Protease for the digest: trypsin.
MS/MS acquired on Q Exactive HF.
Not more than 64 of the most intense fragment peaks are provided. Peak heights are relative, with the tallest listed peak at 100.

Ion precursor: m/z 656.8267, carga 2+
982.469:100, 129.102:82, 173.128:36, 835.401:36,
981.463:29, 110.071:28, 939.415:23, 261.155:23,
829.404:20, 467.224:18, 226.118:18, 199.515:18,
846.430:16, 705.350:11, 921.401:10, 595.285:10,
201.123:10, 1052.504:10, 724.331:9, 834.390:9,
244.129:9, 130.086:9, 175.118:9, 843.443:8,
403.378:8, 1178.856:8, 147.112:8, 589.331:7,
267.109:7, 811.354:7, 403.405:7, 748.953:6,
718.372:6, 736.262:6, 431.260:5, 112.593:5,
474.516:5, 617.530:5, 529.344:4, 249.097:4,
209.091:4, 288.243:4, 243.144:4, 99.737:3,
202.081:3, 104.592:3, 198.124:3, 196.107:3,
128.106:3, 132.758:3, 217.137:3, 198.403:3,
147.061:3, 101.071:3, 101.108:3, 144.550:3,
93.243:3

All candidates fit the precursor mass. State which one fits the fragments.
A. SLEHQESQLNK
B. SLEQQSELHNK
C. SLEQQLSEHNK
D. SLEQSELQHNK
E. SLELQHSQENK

SLEHQESQLNK, option A.

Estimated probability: 99%
Labelled peaks:
101.071: immonium Q
101.108: immonium K
110.071: immonium H
129.102: y(1)-H2O
130.086: y(1)-NH3
147.112: y(1)
173.128: a(2)
201.123: b(2)
243.144: y(2)-H2O
244.129: y(2)-NH3
261.155: y(2)
467.224: b(4)
589.331: y(5)
595.285: b(5)
718.372: y(6)
724.331: b(6)
811.354: b(7)
829.404: y(7)-NH3
846.430: y(7)
921.401: b(8)-H2O
939.415: b(8)
1052.504: b(9)